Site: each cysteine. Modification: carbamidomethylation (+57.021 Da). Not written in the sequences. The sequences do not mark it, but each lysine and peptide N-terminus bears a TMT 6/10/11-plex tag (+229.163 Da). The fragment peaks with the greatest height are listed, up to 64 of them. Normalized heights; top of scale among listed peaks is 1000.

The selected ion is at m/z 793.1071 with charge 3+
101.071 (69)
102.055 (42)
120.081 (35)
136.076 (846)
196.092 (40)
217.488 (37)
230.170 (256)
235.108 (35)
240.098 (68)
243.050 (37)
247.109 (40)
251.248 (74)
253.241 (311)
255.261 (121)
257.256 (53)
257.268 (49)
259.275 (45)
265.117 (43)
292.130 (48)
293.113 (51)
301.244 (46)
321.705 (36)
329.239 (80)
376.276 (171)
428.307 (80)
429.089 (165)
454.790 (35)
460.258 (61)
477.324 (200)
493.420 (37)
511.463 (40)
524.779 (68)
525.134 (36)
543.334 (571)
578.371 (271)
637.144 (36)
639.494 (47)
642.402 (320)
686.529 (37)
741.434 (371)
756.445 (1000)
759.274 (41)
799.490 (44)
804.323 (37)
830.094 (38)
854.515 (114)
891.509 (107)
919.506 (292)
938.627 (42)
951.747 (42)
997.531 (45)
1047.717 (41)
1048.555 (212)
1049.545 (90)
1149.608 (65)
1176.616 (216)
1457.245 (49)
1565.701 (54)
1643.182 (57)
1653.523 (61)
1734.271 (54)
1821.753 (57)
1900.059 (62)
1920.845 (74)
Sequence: VVDVNYEQYALIYTTK
ID confidence: 99%
Modifications: only the fixed ones; Formula: C105[13C]8H175N21[15N]2O32; Precursor error: +0.5 ppm; Intensity explained: 69%; Source protein: Zgc:153704 (A0A3Q2G183); Protein's organism: Cyprinodon variegatus; Precursor neutral mass: 2376.299 Da
Peaks accounted for: imm(Q) = 101.07, imm(E) = 102.06, imm(Y) = 136.08, cleaved tag = 230.17, internal YA = 235.11, internal YT-H2O = 247.11, internal YT = 265.12, internal QY = 292.13, internal YE = 293.11, a1 = 301.24, b1 = 329.24, y1 = 376.28, b2 = 428.31, y2 = 477.32, b3 = 543.33, y3 = 578.37, b4 = 642.40, y4 = 741.43, b5 = 756.45, y5 = 854.52, a6 = 891.51, b6 = 919.51, b7 = 1048.56, b8 = 1176.62

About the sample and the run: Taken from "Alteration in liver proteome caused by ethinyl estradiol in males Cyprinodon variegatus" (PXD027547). The sample was taken from Cyprinodon variegatus. The sample: run type: fraction series; material: liver; sex: male; TMT mix: 5 ethinyl estradiol 100 ng/L pools and 5 solvent control (DMSO) pools; time: 7 days exposure. The peptides come from proteins digested with trypsin. The instrument in this experiment was LTQ Orbitrap Elite.